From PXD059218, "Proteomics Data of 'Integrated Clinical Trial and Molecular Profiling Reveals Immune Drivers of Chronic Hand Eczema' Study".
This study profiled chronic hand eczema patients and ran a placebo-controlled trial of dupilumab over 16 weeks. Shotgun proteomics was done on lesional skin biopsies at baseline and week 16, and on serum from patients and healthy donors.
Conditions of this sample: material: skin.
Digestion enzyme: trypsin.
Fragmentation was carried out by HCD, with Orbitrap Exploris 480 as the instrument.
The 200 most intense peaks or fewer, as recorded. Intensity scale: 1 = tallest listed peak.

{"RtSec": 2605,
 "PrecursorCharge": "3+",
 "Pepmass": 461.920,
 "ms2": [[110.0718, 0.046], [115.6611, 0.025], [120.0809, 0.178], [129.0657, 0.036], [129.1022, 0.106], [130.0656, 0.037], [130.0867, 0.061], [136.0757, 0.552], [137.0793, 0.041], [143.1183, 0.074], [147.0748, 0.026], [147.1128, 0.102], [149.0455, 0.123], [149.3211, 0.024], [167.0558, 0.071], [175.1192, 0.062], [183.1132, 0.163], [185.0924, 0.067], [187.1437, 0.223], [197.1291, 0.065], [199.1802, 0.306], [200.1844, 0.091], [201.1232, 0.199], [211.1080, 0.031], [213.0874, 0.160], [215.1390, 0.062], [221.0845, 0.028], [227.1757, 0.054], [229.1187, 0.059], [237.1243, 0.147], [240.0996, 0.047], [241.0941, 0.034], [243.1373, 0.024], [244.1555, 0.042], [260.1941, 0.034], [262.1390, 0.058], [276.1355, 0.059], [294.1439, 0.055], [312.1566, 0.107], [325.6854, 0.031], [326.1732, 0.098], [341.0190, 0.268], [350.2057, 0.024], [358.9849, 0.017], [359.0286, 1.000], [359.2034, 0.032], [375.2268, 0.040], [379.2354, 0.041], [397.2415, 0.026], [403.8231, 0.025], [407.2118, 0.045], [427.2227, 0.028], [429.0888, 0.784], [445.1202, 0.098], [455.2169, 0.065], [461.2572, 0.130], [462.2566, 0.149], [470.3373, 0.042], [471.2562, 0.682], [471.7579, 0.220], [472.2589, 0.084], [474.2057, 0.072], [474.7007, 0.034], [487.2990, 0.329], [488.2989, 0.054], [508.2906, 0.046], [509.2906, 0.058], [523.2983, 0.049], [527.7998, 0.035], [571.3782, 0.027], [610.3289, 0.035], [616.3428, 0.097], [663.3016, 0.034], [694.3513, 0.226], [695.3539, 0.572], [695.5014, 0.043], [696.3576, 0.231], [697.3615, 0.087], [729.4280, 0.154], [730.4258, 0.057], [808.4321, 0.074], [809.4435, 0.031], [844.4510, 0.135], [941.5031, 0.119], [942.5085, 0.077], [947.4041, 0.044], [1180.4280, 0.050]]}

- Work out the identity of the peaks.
  129.1022 y1-H2O+, 130.0867 y1-NH3+, 147.1128 y1+, 201.1232 a2+, 211.1080 b2-H2O+, 229.1187 b2+, 244.1555 y4++, 312.1566 b3-H2O+, 326.1732 internal IPD, 427.2227 internal TIPD, 455.2169 internal PDLE, 471.2562 y8++, 471.7579 y8++ isotope, 472.2589 y8++ 2nd isotope, 487.2990 y4+, 488.2989 y4+ isotope, 527.7998 y9++, 616.3428 y5+, 729.4280 y6+, 730.4258 y6+ isotope, 844.4510 y7+, 941.5031 y8+, 942.5085 y8+ isotope

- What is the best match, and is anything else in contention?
  EVTIPDLEPSRK
How sure: high, 99%